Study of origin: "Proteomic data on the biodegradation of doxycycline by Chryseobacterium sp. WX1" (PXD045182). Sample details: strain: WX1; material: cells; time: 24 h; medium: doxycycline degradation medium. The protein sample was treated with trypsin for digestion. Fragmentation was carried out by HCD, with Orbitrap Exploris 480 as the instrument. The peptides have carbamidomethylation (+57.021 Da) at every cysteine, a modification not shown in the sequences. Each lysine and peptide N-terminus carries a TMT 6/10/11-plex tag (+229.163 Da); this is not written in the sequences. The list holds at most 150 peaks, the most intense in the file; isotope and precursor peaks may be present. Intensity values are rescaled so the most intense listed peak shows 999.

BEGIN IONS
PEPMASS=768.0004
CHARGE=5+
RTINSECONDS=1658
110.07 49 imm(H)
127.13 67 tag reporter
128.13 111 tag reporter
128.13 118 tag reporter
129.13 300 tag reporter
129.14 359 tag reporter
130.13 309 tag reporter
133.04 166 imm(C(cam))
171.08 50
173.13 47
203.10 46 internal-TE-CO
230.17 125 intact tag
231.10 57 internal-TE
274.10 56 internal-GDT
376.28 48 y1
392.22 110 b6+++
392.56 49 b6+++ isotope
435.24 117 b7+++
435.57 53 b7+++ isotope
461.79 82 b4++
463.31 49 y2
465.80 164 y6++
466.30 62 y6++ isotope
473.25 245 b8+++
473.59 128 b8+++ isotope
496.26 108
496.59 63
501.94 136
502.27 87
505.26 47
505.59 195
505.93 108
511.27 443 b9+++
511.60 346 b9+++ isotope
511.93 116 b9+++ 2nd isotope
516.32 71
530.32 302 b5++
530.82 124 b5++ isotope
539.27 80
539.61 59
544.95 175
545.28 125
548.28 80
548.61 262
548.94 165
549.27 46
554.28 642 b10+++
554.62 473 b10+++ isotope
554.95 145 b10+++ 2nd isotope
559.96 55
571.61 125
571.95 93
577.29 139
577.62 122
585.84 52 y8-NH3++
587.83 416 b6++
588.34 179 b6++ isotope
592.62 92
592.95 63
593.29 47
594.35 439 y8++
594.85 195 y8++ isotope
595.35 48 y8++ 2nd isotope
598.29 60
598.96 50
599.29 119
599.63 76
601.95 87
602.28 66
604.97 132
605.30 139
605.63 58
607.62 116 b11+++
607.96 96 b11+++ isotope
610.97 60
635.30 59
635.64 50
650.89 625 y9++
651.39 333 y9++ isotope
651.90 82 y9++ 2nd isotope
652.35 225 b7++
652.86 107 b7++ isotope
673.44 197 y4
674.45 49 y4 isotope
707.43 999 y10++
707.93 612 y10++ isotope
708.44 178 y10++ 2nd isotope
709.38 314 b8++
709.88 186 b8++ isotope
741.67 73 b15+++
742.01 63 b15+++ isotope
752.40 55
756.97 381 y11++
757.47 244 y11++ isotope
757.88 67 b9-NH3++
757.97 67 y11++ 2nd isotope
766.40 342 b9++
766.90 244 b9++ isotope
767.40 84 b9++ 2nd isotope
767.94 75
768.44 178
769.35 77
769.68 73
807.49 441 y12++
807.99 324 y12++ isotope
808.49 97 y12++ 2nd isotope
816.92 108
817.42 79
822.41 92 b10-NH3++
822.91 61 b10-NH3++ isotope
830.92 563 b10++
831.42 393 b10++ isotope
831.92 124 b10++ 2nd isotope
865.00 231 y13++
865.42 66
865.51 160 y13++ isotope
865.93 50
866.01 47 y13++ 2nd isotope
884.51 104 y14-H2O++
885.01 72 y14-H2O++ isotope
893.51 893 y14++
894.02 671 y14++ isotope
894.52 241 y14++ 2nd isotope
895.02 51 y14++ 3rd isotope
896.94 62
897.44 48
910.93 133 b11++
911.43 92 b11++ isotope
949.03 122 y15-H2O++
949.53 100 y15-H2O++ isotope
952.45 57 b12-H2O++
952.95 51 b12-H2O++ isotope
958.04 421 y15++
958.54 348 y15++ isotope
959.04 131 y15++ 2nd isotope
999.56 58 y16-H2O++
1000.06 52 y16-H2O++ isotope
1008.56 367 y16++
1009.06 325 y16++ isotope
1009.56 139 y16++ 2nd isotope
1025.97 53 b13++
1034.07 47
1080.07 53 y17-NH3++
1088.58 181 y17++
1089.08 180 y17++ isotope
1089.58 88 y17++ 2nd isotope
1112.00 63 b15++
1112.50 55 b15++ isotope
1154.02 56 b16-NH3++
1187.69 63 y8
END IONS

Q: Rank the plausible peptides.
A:
1) KYTAHDENNECTEGDTVLIQETRPLSK - 98%